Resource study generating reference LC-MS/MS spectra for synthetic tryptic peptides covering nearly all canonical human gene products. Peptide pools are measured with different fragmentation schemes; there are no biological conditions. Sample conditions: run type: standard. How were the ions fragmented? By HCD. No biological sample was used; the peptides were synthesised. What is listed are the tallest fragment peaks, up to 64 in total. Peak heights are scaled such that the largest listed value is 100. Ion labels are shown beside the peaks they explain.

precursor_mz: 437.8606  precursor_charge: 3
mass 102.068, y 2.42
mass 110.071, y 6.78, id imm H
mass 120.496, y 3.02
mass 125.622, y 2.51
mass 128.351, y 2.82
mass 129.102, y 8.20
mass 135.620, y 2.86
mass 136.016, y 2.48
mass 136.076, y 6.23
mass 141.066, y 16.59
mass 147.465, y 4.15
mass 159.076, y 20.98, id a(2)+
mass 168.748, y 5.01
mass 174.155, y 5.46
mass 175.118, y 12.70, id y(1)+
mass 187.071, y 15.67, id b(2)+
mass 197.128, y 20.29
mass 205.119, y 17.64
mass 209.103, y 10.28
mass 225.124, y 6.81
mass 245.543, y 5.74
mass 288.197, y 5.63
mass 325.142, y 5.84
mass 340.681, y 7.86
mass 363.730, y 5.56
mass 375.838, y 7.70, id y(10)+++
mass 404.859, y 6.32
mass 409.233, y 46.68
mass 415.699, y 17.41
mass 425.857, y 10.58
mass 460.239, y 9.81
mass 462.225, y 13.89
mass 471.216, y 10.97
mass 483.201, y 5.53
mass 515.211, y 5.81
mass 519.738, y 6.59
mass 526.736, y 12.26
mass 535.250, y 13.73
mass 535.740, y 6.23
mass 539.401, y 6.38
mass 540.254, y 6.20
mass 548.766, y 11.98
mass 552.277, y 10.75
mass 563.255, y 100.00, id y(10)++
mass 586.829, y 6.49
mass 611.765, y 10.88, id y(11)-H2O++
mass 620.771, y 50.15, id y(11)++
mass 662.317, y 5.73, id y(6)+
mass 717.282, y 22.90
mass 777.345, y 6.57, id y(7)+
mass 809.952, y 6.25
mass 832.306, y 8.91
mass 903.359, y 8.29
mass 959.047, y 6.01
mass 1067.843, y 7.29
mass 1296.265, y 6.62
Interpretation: ADHNPDSDSTPR
Match probability: 80%
Also possible: something else [20%]
Observed mass: 1310.560 Da